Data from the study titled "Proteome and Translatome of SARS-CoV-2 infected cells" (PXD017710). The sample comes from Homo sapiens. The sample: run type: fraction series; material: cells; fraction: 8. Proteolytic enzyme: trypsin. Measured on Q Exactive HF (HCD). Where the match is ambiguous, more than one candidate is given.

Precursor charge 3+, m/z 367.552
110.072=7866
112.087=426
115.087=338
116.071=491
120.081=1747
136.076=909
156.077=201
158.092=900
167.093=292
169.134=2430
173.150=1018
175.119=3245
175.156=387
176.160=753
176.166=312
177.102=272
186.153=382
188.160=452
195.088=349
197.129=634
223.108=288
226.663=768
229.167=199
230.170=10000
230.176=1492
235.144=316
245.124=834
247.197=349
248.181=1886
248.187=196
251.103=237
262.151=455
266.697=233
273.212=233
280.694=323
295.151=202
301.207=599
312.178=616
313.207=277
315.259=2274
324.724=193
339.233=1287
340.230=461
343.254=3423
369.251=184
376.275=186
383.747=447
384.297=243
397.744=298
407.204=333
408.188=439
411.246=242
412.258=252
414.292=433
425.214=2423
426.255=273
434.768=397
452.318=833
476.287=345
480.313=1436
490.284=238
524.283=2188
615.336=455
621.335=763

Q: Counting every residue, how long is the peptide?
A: A total of 7 residues.

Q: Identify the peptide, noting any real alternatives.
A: (+229.16)-LHPVYSR (99%)

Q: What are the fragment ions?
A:
175.119,y1
262.151,y2
425.214,y3
524.283,y4
621.335,y5
343.254,b1
480.313,b2
158.092,y1-NH3
245.124,y2-NH3
407.204,y3-H2O
408.188,y3-NH3
411.246,b5-H2O++
315.259,a1
452.318,a2
169.134,int(PV-CO)
197.129,int(PV)
223.108,int(YS-CO)
251.103,int(YS)
110.072,imm. H
112.087,imm. R-NH3
136.076,imm. Y
230.170,cleaved tag

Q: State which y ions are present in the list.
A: y1, y2, y3, y4 and y5.

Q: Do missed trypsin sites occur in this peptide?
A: No site was missed.

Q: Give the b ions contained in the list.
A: b1 and b2.